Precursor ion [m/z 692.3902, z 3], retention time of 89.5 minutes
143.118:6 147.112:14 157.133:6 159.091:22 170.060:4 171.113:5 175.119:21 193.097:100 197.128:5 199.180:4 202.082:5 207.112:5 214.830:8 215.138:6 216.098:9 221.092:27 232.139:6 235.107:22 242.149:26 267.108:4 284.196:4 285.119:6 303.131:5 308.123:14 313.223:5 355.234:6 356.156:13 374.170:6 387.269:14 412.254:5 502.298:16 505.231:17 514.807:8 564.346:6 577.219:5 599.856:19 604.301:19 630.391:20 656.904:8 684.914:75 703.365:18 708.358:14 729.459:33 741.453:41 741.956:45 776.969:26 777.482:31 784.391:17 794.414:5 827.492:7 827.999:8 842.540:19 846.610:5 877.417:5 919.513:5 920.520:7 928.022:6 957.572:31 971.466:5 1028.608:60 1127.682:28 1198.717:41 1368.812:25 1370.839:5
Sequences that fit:
- GYSNTAIGLAVADIVKDVLR | 99%
Formula: C92H155N25O29 | Matched intensity: 73% | Bond coverage: 16 of 19 | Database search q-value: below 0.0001 | Organism: Nasonia vitripennis | Order not shown by the fragments: G1-Y2, G8-L9, V18-L19
Annotated peaks:
| m/z | ion |
|---|---|
| 143.118 | int IG-CO |
| 171.113 | int IG |
| 175.119 | y1 |
| 193.097 | a2 |
| 202.082 | int SN |
| 216.098 | int NT |
| 221.092 | b2 |
| 242.149 | int AIG |
| 284.196 | int IGL |
| 285.119 | int SNT-H2O |
| 303.131 | int SNT |
| 308.123 | b3 |
| 355.234 | int AIGL |
| 387.269 | y3 |
| 502.298 | y4 |
| 514.807 | y9++ |
| 564.346 | y10++ |
| 577.219 | b6-NH3 |
| 599.856 | y11++ |
| 630.391 | y5 |
| 684.914 | y13++ |
| 729.459 | y6 |
| 741.453 | y14++ |
| 741.956 | y14++ M+1 |
| 776.969 | y15++ |
| 827.492 | y16++ |
| 827.999 | y16++ M+1 |
| 842.540 | y7 |
| 919.513 | y18-NH3++ |
| 928.022 | y18++ |
| 957.572 | y8 |
| 1028.608 | y9 |
| 1127.682 | y10 |
| 1198.717 | y11 |
| 1368.812 | y13 |

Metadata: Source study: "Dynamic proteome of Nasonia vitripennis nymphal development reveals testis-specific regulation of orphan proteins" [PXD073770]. Biological source: Nasonia vitripennis. Peptides were produced with trypsin as the protease. The spectra were recorded on Q Exactive HF.